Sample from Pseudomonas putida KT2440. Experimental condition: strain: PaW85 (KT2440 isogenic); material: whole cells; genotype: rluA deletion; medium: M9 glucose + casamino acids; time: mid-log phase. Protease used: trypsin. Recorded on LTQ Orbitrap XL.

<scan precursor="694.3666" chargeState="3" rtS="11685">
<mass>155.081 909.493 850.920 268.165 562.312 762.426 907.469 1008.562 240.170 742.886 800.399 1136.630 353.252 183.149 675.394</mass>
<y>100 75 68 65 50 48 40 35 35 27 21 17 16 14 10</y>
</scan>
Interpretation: GPILTDSGGFQVFSLGAMRK
Confidence in the match: almost certain
Elemental formula: C93H149N25O27S
Calculated mass: 2080.0775 Da
Precursor mass error: +0.2 ppm
Share of listed intensity explained: 95%
Bonds covered: 11 of 19
From protein: Queuine tRNA-ribosyltransferase (tgt, Q88PL7)
Species: Pseudomonas putida
Neutral mass: 2080.078 Da
Residues whose order the peaks leave open: G1-P2, S7-F10, G16-K20
Labelled peaks:
562.312,y(5)
675.394,y(6)
762.426,y(7)
909.493,y(8)
1008.562,y(9)
1136.630,y(10)
742.886,y(14)^2+
800.399,y(15)^2+
850.920,y(16)^2+
907.469,y(17)^2+
155.081,b(2)
268.165,b(3)
240.170,a(3)